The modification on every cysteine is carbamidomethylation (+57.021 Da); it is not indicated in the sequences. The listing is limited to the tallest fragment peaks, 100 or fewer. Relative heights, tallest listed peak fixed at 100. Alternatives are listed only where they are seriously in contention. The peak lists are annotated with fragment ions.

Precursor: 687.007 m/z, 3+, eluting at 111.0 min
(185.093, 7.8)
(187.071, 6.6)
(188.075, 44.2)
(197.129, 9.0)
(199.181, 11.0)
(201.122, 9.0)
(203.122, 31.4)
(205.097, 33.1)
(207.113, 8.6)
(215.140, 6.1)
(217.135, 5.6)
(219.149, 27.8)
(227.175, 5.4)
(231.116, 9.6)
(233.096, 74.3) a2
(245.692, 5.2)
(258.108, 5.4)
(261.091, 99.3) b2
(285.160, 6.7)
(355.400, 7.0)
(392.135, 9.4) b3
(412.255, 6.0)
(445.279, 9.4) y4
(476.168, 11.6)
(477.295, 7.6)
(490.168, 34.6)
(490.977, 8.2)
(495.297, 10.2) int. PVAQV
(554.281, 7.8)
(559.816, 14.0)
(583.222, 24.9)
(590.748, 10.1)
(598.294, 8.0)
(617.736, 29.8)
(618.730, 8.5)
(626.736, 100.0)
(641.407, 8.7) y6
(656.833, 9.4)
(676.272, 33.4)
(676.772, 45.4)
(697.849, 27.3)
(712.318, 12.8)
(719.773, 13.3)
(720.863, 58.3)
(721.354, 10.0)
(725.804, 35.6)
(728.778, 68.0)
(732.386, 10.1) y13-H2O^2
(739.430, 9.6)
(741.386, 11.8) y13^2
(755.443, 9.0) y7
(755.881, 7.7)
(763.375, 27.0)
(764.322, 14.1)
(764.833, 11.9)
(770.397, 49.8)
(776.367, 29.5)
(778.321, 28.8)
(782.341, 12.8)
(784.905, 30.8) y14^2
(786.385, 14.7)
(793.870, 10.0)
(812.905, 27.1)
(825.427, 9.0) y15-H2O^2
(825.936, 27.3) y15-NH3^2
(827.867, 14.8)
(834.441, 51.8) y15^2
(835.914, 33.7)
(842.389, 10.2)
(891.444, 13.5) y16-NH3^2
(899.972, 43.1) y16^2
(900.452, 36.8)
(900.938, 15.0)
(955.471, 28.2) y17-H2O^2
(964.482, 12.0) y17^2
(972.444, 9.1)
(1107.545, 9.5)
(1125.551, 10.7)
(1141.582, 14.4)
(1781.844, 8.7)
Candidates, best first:
* MEMVSFSELVLNPVAQVK, carrying a potassium ion in place of a proton (+37.956 Da) at an undetermined site: 40%
Precursor neutral mass: 2057.999 Da

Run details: Enzyme used for proteolysis: trypsin. Setup: Q Exactive, HCD.